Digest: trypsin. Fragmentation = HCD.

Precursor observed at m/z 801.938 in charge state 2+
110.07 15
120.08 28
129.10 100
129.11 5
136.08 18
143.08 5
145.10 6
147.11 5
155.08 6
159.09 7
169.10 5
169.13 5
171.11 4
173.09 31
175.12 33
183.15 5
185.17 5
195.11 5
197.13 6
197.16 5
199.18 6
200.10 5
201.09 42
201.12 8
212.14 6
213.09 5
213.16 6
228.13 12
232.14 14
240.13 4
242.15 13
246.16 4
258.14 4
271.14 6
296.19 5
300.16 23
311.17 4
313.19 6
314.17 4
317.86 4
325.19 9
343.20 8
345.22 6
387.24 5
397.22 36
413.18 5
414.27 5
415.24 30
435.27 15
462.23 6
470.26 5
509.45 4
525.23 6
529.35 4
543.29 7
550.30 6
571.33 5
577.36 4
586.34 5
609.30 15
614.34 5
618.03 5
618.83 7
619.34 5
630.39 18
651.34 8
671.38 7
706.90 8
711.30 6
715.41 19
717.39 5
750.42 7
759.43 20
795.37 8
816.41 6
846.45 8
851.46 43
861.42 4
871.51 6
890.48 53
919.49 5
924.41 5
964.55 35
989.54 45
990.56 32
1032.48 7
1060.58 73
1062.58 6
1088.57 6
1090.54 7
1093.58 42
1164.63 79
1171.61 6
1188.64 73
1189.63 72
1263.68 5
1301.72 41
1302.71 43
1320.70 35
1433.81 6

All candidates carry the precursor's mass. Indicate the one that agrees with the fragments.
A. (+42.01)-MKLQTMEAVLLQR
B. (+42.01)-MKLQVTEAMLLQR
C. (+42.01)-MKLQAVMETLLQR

C ((+42.01)-MKLQAVMETLLQR). For the b and y ions, the match counts are 8 for A, 8 for B and 13 for C.

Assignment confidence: 99%
Fragment assignments: 129.11 immonium R | 175.12 y1+ | 313.19 LQA internal | 387.24 a3+ | 397.22 b3-H2O+ | 415.24 b3+ | 529.35 y4+ | 543.29 b4+ | 586.34 a5+ | 614.34 b5+ | 630.39 y5+ | 706.90 y12-NH3++ | 715.41 y12++ | 759.43 y6+ | 890.48 y7+ | 989.54 y8+ | 1060.58 y9+ | 1171.61 y10-NH3+ | 1188.64 y10+ | 1301.72 y11+ | 1302.71 y11+ M+1